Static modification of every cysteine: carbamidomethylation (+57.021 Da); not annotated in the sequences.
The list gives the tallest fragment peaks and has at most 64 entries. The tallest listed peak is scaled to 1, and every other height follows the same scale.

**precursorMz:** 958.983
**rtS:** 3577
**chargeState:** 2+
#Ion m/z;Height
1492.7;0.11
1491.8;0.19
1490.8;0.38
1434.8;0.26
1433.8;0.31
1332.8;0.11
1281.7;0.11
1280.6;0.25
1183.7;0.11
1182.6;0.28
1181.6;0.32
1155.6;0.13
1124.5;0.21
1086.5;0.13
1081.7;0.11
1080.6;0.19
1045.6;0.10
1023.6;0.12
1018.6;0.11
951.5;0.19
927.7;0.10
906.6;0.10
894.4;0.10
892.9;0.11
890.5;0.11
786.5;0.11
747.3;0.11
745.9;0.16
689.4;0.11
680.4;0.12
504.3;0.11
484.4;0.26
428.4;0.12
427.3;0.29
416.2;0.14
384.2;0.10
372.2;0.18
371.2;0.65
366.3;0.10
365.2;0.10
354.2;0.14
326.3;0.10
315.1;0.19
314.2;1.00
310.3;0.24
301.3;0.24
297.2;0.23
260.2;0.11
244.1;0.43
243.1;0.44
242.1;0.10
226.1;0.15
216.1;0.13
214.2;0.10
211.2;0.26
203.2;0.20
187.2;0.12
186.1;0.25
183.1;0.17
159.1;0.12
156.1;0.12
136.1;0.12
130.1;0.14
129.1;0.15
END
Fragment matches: none
Likeliest peptide: none found

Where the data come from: This sample is of Exaiptasia diaphana origin. Recorded for this sample: material: host tissue fraction (symbionts removed). Protein cleavage by trypsin. Instrument: Orbitrap Fusion Lumos, HCD. MS2 resolution: low (0.5 m/z tolerance).